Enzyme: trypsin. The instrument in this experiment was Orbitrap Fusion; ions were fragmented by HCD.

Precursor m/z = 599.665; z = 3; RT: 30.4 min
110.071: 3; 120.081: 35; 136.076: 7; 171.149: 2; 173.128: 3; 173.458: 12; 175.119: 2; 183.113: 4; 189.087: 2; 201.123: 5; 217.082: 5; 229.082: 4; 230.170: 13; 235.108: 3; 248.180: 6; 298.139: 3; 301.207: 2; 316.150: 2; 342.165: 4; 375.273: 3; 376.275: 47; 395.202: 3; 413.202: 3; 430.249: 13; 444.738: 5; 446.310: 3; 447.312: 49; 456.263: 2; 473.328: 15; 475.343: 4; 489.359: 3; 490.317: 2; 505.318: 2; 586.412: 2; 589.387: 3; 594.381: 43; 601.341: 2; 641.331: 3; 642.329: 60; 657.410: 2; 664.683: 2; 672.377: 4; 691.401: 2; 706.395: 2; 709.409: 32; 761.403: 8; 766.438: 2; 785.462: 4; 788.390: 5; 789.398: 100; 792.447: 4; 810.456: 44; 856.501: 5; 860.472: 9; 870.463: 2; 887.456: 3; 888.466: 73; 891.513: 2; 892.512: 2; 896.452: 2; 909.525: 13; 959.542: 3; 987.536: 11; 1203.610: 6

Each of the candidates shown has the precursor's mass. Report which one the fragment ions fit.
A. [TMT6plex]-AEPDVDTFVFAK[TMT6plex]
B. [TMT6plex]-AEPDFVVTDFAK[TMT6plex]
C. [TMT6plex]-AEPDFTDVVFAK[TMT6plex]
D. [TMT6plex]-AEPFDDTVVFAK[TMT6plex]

Answer: B ([TMT6plex]-AEPDFVVTDFAK[TMT6plex]). b and y ions that find a matching peak: 7 for A, 13 for B, 8 for C and 7 for D.

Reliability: 99%
Fragment assignments:
y1 376.28
y2 447.31
y3 594.38
y4 709.41
y5 810.46
y6 909.53
b1 301.21
b2 430.25
b4 642.33
b5 789.40
b6 888.47
b7 987.54
b9 1203.61
y4-H2O 691.40
y5-H2O 792.45
y6-H2O 891.51
b6-H2O 870.46
a5 761.40
a6 860.47
a7 959.54
internal VT-CO 173.13
internal VT-H2O 183.11
internal TD-CO 189.09
internal VT 201.12
internal TD 217.08
internal VTD-H2O 298.14
internal VTD 316.15
imm F 120.08
whole tag 230.17
y6-H2O 13C 892.51